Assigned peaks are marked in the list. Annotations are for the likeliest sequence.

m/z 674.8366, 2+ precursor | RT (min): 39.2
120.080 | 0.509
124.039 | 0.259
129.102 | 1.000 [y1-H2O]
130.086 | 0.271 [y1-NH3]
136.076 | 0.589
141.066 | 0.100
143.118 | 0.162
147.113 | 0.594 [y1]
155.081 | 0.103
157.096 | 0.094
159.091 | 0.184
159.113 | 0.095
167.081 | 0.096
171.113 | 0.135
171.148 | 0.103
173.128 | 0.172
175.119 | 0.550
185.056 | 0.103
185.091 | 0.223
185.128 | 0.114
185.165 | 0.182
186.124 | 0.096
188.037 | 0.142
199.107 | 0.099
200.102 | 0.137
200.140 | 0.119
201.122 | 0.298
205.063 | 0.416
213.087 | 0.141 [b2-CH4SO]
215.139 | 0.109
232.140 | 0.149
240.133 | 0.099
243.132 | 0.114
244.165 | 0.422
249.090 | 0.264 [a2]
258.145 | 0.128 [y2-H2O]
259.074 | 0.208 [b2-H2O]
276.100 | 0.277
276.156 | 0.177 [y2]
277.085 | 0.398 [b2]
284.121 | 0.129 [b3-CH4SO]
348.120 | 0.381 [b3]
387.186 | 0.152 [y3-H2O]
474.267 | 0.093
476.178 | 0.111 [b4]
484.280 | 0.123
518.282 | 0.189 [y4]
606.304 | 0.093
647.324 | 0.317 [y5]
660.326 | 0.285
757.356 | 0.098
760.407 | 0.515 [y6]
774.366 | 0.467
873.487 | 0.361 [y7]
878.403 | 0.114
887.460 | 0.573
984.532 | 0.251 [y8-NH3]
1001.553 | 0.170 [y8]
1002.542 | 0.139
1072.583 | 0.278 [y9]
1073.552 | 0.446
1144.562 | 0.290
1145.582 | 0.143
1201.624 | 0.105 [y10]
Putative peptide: M[Oxidation]EAQILELEEK
Confidence: almost certain
Calculated mass: 1347.6592 Da | Error: -0.4 ppm | Intensity explained: 40% | Bond coverage: 9 of 10 | Order not fixed by the main ion series: L8-E9
Further peaks fit a co-eluting peptide: GM[Oxidation]AWLNGEEIGR (2+), giving 175.119 y1 | 205.063 b2 | 232.140 y2 | 276.100 b3 | 474.267 y4 | 660.326 y6 | 887.460 y8

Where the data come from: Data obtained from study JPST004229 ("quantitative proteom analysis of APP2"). Sample origin: Arabidopsis thaliana. For digestion, trypsin was used. Spectra from Orbitrap Exploris 480, fragmentation method HCD.